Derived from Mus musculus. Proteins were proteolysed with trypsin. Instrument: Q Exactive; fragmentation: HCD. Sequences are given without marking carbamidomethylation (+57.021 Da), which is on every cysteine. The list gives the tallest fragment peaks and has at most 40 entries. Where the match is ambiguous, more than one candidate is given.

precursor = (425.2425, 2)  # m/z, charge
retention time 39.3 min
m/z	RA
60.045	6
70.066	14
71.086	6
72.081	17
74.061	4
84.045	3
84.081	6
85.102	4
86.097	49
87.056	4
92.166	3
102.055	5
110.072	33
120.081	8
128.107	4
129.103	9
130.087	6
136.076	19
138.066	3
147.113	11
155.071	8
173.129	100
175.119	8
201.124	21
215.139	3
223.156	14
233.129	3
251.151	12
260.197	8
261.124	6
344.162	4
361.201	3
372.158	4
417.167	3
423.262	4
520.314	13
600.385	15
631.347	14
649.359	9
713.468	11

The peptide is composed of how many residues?
Peptide length = 7 residues.

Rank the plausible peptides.
SIEPYLK
Certainty: 99%

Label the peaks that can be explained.
60.045 a1 | 70.066 P immonium | 84.045 E-18 immonium | 84.081 K-17 immonium | 86.097 L/I immonium | 102.055 E immonium | 129.103 y1-18 | 130.087 y1-17 | 136.076 Y immonium | 147.113 y1 | 173.129 a2 | 201.124 b2 | 233.129 int. PY-28 | 260.197 y2 | 261.124 int. PY | 423.262 y3 | 520.314 y4 | 631.347 y5-18 | 649.359 y5

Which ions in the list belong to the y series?
y1, y2, y3, y4 and y5.

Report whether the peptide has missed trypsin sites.
Missed cleavages: none.

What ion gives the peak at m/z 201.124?
The peak at m/z 201.124 is b2: the first 2 residues (SI), charge 1+.